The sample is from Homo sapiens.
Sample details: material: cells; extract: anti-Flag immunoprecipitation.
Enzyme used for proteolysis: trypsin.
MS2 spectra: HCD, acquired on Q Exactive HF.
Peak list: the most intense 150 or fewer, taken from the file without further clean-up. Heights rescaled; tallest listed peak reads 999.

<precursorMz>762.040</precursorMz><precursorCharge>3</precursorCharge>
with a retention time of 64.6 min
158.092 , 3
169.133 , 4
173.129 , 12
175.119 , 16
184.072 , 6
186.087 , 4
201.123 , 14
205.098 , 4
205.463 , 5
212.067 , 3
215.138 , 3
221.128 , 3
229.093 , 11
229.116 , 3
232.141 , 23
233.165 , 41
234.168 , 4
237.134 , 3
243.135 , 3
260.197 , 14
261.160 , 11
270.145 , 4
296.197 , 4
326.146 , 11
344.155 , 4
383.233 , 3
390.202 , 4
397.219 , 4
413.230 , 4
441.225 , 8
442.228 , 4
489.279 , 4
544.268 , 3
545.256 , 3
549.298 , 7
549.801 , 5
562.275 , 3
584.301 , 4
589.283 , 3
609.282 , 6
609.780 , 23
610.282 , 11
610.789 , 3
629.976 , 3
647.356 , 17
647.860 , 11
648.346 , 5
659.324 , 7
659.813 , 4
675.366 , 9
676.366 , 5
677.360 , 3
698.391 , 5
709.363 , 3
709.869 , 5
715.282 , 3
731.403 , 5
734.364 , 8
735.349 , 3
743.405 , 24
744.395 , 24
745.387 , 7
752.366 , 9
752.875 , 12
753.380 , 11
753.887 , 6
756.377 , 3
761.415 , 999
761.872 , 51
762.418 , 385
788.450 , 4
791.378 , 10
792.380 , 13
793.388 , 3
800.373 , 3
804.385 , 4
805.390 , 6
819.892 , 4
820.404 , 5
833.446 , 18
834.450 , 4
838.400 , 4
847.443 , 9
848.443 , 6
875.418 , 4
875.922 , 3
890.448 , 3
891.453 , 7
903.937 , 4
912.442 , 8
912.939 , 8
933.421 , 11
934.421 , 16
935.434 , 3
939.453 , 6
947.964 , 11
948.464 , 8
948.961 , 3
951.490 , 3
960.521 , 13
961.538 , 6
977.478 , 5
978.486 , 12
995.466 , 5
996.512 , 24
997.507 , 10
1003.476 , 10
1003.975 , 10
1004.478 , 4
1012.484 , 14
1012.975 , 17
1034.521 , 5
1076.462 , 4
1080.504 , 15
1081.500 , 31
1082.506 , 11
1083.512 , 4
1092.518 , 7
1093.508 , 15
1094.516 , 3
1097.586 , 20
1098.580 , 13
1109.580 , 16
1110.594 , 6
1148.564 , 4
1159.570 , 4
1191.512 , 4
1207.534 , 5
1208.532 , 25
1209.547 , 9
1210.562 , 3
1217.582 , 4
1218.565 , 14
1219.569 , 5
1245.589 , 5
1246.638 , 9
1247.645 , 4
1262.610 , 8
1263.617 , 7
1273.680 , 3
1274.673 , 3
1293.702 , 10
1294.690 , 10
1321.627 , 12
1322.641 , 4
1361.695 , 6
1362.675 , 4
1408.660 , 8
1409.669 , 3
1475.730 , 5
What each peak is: 175.12 y1; 489.28 y4; 675.37 y6; 833.45 y8; 996.51 y9; 1109.58 y10; 1246.64 y11; 1361.70 y12; 1475.73 y13; 819.89 y14++; 912.44 y16++; 947.96 y17++; 1012.48 y18++; 261.16 b2; 390.20 b3; 158.09 y1-NH3; 978.49 y9-H2O; 875.42 y15-NH3++; 903.94 y16-NH3++; 939.45 y17-NH3++; 1003.48 y18-H2O++; 791.38 b7-H2O; 233.17 a2; 756.38 prec-NH3+++; 234.17 a2 13C; 676.37 y6 13C; 834.45 y8 13C; 875.92 y15-NH3++ 13C; 912.94 y16++ 13C; 948.46 y17++ 13C; 948.96 y17++ 13C2; 997.51 y9 13C; 1003.98 y18-H2O++ 13C; 1004.48 y18-H2O++ 13C2; 1247.65 y11 13C
Possible sequences:
1. FIEAGQYNN(deam)HLYGTSVQSVR: likely
2. FIEAGQYN(deam)NHLYGTSVQSVR: long shot
From protein: Disks large homolog 1 (DLG1, Q12959)
Protein's organism: Homo sapiens
Observed mass: 2283.098 Da